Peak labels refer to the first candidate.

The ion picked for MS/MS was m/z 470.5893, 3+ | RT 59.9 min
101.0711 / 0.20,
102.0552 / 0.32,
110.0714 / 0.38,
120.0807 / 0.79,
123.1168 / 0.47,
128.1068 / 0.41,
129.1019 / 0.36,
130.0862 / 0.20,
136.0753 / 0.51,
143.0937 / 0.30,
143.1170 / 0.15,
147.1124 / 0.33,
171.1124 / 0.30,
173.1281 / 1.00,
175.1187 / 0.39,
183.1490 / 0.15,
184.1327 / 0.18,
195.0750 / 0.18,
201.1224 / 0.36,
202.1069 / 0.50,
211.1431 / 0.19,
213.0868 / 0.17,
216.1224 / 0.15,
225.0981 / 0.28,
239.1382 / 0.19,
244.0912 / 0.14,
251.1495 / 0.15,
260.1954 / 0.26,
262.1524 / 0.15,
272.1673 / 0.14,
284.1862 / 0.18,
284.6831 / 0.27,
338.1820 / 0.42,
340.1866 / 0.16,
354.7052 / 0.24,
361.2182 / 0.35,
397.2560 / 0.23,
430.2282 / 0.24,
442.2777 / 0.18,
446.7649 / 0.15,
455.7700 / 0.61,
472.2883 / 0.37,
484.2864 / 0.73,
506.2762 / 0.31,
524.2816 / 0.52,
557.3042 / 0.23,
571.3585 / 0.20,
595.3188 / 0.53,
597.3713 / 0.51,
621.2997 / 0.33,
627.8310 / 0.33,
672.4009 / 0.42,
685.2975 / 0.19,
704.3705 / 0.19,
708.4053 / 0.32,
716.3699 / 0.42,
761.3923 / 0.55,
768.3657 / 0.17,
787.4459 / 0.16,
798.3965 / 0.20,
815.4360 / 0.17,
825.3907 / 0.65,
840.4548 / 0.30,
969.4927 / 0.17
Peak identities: 128.1068 is a1, 136.0753 is imm Y, 175.1187 is y1, 262.1524 is y2, 361.2182 is y3, 506.2762 is y4-H2O, 524.2816 is y4, 595.3188 is y5, 627.8310 is y11 2+, 716.3699 is b6, 787.4459 is a7, 815.4360 is b7
Proposed sequence: (+42.01)-LYRPGSVAYVSR, 85%
Modified residues: acetylation on the N-terminus
Monoisotopic mass: 1408.7463 Da
Matched intensity: 21%
Protein: ATP-citrate synthase (Acly, Q91V92)
Species: Mus musculus
Order not shown by the fragments: Y2-S6

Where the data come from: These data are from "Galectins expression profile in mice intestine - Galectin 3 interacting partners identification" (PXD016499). The material is from Mus musculus. Recorded for this sample: strain: C57BL/6; material: jejunum enterocytes. Protein cleavage by trypsin. The method of fragmentation was HCD.